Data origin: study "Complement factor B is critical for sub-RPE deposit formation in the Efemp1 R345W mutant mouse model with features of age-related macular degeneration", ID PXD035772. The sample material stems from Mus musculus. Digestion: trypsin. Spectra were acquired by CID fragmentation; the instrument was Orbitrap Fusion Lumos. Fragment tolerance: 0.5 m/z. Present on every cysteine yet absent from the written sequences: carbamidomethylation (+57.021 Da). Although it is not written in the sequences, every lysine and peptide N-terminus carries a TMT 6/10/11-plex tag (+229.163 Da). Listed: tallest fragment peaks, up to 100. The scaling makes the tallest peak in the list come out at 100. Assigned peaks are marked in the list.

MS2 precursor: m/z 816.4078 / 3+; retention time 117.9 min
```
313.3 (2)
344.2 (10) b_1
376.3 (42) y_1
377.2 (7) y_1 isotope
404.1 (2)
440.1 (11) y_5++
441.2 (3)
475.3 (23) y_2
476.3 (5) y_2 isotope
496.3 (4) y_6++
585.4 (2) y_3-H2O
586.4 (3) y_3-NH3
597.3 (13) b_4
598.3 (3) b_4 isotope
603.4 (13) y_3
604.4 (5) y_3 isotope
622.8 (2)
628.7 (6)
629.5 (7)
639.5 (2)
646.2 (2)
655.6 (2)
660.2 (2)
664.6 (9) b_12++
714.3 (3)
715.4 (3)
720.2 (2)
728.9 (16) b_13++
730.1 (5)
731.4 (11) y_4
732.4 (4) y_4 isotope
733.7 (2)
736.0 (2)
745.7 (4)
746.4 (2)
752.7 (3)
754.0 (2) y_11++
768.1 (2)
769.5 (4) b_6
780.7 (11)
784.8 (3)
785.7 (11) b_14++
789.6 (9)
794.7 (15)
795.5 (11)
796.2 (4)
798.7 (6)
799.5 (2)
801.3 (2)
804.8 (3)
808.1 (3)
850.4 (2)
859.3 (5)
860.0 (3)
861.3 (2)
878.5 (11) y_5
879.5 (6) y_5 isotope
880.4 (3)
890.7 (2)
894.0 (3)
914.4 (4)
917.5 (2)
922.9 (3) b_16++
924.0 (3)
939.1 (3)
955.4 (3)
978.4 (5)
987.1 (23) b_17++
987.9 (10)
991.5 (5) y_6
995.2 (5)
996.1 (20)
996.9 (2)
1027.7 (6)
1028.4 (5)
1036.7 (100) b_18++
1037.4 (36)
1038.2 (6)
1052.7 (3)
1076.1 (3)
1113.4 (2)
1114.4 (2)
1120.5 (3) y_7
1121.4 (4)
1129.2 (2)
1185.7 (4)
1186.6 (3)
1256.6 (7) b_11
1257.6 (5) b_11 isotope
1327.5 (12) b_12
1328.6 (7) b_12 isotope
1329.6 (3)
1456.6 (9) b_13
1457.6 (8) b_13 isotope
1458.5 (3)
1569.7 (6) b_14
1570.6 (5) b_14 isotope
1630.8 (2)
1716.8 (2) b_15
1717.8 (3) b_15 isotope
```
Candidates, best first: {"NPGVGN(+0.98)GDDEAAELM(+15.99)QQVK": 0.85}
Share of listed intensity explained: 59%
Cleavages seen: 12 of 18
Neutral mass: 2446.202 Da